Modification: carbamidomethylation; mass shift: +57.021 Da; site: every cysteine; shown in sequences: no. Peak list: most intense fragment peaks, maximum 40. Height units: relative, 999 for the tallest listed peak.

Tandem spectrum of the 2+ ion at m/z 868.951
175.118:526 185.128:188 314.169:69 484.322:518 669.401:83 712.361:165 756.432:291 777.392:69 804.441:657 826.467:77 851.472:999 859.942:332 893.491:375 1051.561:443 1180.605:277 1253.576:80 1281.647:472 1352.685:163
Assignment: LAEAATESAHSGQPVRL
Confidence in the match: 0.99
Elemental formula: C73H121N23O26
Matched intensity: 60%
Observed mass: 1735.887 Da
Order not shown by the fragments: L1-A2, S8-A9, G12-Q13, P14-L17
Identified fragments: 185.128 b2 | 314.169 b3 | 484.322 y4 | 669.401 y6 | 712.361 y14++ | 756.432 y7 | 859.942 p-H2O++ | 893.491 y8 | 1051.561 y10 | 1180.605 y11 | 1253.576 b13 | 1281.647 y12 | 1352.685 y13

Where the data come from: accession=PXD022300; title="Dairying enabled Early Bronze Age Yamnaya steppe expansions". Sample conditions: organism: Homo sapiens; material: dental calculus (ancient). Proteins were digested with trypsin. Instrument | Q Exactive HF.